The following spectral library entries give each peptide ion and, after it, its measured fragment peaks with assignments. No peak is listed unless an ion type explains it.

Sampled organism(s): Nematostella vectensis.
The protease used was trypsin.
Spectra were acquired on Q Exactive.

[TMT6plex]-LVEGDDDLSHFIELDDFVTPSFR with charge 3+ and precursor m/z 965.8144
110.071 100 Imm-H
120.081 13 Imm-F
175.118 12 y1
197.103 6 internal-SH-CO
201.123 2 internal-LS
225.098 5 internal-SH
230.169 13 cleaved tag
257.139 4 internal-HF-CO
285.133 6 internal-HF
315.257 5 a1
343.253 10 b1
372.165 2 internal-SHF
442.321 6 b2
489.244 6 y4-NH3
506.271 8 y4
571.363 6 b3
590.292 2 y5-NH3
607.317 5 y5
743.411 6 b5
853.454 12 y7
858.436 4 b6
960.136 2 parent-NH3 3+
968.479 7 y8
973.465 21 b7
1083.506 5 y9
1086.548 8 b8
1155.568 11 b9-H2O
1173.581 16 b9
1196.591 5 y10
1282.642 5 a10
1292.628 9 b10-H2O
1310.639 9 b10
1325.631 8 y11
1429.711 4 a11
1438.711 6 y12
1457.706 6 b11
1699.835 3 b13
Match probability: 99%

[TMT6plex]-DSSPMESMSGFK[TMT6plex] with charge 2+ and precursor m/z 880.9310
120.081 4 Imm-F
230.169 100 cleaved tag
345.196 27 b1
376.275 42 y1
404.232 9 a2
432.227 19 b2
491.264 18 a3
519.259 26 b3
523.342 6 y2
580.364 12 y3
667.396 10 y4
719.354 4 a5
747.352 6 b5
798.437 4 y5
876.394 9 b6
885.465 11 y6
945.409 4 b7-H2O
963.427 7 b7
1094.463 5 b8
1242.606 10 y9
Match probability: 99%

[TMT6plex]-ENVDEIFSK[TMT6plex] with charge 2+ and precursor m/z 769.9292
102.055 6 Imm-E
120.080 15 Imm-F
230.169 100 cleaved tag
331.217 11 a1
359.211 23 b1
376.274 44 y1
463.306 13 y2
473.254 15 b2
544.329 5 a3
572.322 7 b3
610.374 14 y3
687.348 23 b4
723.457 4 y4
816.390 24 b5
852.497 9 y5
929.471 12 b6
967.525 4 y6
1076.546 4 b7
Match probability: 99%

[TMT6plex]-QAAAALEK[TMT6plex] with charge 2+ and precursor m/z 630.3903
101.071 7 Imm-Q
230.169 100 cleaved tag
330.233 15 a1
358.228 37 b1
376.275 43 y1
401.268 7 a2
429.265 22 b2
472.308 6 a3
487.307 3 y2-H2O
500.301 22 b3
505.317 16 y2
543.344 4 a4
571.339 23 b4
618.399 13 y3
621.384 4 parent-H2O 2+
621.874 12 parent-NH3 2+
642.375 24 b5
689.437 17 y4
727.467 2 a6
755.457 13 b6
760.472 17 y5
831.512 16 y6
884.501 13 b7
902.549 23 y7
Match probability: 99%